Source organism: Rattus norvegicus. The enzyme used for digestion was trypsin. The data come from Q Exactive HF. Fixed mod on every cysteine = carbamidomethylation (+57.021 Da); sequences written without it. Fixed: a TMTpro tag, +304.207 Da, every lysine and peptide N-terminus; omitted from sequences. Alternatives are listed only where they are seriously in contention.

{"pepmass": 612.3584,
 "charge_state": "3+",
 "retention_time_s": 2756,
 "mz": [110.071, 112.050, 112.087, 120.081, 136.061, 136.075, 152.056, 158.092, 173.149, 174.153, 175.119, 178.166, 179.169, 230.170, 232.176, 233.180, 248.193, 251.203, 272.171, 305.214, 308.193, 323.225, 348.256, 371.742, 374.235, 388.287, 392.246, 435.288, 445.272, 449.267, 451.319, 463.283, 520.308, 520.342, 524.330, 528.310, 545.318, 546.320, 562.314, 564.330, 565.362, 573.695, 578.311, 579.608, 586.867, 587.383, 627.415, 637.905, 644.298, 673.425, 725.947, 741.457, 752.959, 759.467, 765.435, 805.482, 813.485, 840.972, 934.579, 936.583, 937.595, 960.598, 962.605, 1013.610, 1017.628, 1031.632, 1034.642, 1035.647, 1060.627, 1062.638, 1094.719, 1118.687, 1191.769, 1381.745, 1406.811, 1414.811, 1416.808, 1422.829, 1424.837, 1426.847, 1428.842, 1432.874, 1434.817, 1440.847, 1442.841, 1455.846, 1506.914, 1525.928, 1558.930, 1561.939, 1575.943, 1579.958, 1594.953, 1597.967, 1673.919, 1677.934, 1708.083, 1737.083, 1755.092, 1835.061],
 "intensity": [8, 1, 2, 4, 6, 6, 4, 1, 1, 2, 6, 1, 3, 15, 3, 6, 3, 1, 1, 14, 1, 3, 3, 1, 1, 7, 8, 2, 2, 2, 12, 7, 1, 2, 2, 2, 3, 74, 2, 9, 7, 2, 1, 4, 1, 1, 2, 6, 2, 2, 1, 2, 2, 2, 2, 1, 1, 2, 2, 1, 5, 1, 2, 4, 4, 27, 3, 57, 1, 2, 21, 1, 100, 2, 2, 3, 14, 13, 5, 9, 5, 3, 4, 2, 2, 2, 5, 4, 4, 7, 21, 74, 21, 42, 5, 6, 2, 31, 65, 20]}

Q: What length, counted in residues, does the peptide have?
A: 8 residues in total.

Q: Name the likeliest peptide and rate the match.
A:
1. SAT(ph)PPKNK (prob. 0.99)

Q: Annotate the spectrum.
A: whole tag at 305.21, b1 at 392.25, a2 at 435.29, b2-H2O at 445.27, y1 at 451.32, b2 at 463.28, b3-H3PO4 at 546.32, y2 at 565.36, b6-H3PO4++ at 586.87, internal PPK at 627.42, y6-H3PO4++ at 637.91, b3 at 644.30, y7-H3PO4++ at 673.43, internal PPKN at 741.46, y4 at 1094.72, y5 at 1191.77, prec at 1835.06

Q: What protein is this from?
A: Delta(14)-sterol reductase LBR (Lbr, O08984), residues 147 to 154; number of other genes with the same peptide: 1.